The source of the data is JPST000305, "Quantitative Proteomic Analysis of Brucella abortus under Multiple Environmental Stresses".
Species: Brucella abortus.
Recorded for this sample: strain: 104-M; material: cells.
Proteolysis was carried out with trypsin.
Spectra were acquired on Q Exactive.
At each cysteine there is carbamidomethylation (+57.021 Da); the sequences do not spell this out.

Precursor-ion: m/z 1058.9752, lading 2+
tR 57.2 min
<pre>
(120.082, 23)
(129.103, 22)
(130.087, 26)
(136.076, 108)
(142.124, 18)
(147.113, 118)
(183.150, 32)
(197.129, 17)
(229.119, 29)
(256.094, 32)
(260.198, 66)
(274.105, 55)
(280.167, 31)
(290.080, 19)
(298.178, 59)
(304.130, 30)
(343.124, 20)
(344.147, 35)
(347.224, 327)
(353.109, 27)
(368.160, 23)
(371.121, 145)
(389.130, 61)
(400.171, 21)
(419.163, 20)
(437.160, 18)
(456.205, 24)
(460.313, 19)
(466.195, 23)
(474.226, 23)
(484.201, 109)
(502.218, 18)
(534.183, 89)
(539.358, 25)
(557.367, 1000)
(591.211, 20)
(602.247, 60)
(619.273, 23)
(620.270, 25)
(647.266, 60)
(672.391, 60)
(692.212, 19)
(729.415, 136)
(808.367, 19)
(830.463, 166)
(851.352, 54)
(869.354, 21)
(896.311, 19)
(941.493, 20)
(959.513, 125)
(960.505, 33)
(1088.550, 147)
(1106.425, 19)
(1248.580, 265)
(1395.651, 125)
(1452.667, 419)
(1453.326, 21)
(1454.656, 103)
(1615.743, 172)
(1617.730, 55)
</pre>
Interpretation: LDDGTYGFCEETGDPISLK (confident, 99%)
PTMs: only the fixed ones
Chemical formula: C91H137N21O35S
Theoretical neutral mass: 2115.9307 Da
Precursor error: +2.4 ppm
Share of listed intensity explained: 74%
Backbone bonds with an ion: 15 of 18
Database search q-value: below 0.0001
Source protein: RNA polymerase-binding transcription factor DksA (dksA, Q57D94)
Species: Brucella abortus
Neutral mass: 2115.936 Da
Residues whose order the peaks leave open: L1-D2, G4-T5, I16-S17
Fragment annotation: Imm-F (120.082); y1-18 (129.103); y1-17 (130.087); Imm-Y (136.076); y1 (147.113); b2 (229.119); DGT-18 internal (256.094); y2 (260.198); DGT internal (274.105); PIS-18 internal (280.167); CE internal (290.080); PIS internal (298.178); b3 (344.147); YGF internal (368.160); DDGT internal (389.130); y4 (460.313); b5-18 (484.201); b5 (502.218); y5-18 (539.358); y5 (557.367); b6-18 (647.266); y6 (672.391); y7 (729.415); y14(2+) (808.367); y8 (830.463); b8-18 (851.352); y9-18 (941.493); y9 (959.513); y10 (1088.550); y11 (1248.580); y12 (1395.651); y13 (1452.667); y14 (1615.743)